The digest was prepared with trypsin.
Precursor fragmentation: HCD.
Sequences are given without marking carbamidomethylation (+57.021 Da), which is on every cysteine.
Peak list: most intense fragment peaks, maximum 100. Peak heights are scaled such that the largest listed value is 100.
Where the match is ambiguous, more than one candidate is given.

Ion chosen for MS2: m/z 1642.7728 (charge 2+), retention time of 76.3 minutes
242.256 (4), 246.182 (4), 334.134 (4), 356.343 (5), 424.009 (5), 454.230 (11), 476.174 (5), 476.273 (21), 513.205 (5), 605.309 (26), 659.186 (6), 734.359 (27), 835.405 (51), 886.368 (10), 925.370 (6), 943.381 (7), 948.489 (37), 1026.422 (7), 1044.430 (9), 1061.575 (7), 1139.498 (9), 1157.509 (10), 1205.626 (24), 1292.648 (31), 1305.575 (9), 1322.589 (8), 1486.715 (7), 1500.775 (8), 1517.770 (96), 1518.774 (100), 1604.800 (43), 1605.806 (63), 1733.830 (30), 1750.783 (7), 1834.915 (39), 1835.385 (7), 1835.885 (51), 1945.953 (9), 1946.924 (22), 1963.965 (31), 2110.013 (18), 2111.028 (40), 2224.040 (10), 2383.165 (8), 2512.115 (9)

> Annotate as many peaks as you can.
246.18 = y2 | 454.23 = b5-H2O | 476.27 = y4 | 605.31 = y5 | 734.36 = y6 | 835.41 = y7 | 886.37 = b9-H2O | 943.38 = b10-H2O | 948.49 = y8 | 1044.43 = b11-H2O | 1061.58 = y9 | 1157.51 = b12-H2O | 1205.63 = y11 | 1292.65 = y12 | 1322.59 = b13 | 1517.77 = y14 | 1518.77 = y14 M+1 | 1604.80 = y15 | 1605.81 = y15 M+1 | 1733.83 = y16 | 1834.92 = y17 | 1945.95 = y18-NH3 | 2110.01 = y19 | 2111.03 = y19 M+1

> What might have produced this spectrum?
ELAGTMDGEGTLFQTESPQSGSILTEETEVK (high)